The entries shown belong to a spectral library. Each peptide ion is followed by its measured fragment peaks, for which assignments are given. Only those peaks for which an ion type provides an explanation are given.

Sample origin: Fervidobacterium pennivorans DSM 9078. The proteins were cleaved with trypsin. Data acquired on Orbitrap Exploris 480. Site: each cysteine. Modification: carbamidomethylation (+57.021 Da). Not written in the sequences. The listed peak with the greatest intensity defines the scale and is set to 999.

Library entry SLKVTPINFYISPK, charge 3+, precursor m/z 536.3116
```text
  120.081 | 999 <F immonium>
  129.102 | 866 <y1-H2O>
  136.076 | 461 <Y immonium>
  147.113 | 349 <y1>
  173.129 | 528 <a2>
  201.123 | 278 <b2>
  244.166 | 671 <y2>
  313.697 | 241 <b6++>
  331.198 | 539 <y3>
  444.287 | 294 <y4>
  529.335 | 720 <b5>
  607.344 | 327 <y5>
  754.412 | 306 <y6>
  851.420 | 231 <y7-NH3>
  868.455 | 419 <y7>
```
Probability: 0.99